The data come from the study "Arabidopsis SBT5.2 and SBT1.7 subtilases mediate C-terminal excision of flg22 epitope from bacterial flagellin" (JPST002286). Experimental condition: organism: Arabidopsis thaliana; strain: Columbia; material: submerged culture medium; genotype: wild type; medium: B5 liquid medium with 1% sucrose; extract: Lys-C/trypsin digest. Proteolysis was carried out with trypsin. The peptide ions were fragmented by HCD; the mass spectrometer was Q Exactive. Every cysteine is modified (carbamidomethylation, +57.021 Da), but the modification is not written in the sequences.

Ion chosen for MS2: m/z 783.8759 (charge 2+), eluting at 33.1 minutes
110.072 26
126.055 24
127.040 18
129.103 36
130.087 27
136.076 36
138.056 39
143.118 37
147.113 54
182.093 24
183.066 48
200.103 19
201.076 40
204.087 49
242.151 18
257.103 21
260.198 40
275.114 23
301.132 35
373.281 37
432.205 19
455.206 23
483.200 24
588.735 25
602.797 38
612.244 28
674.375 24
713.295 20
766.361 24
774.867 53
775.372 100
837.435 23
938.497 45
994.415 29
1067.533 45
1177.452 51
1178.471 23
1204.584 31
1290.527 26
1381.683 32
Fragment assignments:
m/z 110.07: Imm-H
m/z 129.10: y1-H2O
m/z 130.09: y1-NH3
m/z 136.08: Imm-Y
m/z 147.11: y1
m/z 182.09: b2-H2O
m/z 200.10: b2
m/z 260.20: y2
m/z 301.13: int(YH)
m/z 373.28: y3
m/z 483.20: b4-NH3
m/z 588.74: b10-H2O++
m/z 602.80: y10++
m/z 612.24: b5-NH3
m/z 674.38: y6
m/z 713.30: b6-NH3
m/z 774.87: p-H2O++
m/z 775.37: p-NH3++
m/z 837.44: y7
m/z 1067.53: y9
m/z 1177.45: b10-NH3
m/z 1204.58: y10
m/z 1290.53: b11-NH3
Suggested sequence: QAYHETYGEDLLK
Estimated confidence: 99%
Modified residues: none; Error: +0.7 ppm; Bonds covered: 8 of 12; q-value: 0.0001; From protein: Annexin D1 (ANN1, Q9SYT0); Position in protein: 51-63; Observed mass: 1565.737 Da; Order not shown by the fragments: Q1-A2, E5-T6, G8-D10